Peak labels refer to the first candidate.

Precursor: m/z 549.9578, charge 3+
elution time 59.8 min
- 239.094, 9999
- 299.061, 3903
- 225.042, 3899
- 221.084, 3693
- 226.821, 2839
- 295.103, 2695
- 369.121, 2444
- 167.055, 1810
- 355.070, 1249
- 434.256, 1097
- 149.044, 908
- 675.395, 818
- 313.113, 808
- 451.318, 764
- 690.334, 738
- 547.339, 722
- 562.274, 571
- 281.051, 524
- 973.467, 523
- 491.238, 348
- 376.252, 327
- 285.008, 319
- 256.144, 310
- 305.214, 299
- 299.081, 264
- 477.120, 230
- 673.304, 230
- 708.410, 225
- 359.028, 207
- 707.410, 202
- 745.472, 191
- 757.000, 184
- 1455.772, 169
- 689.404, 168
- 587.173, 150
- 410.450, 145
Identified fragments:
- 491.238: y4
- 562.274: y5
- 690.334: y6
- 973.467: y8
- 434.256: b1
- 547.339: b2
- 675.395: b3
- 673.304: y6-NH3
- 305.214: whole tag
Candidates:
* [TMTpro]-EIQPWQAGQMR (confidence 90%)
Calculated mass: 1646.8524 Da | Backbone bonds with an ion: 6 of 10

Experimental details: The digest was prepared with trypsin. Measurements were performed with Orbitrap Fusion Lumos as the instrument.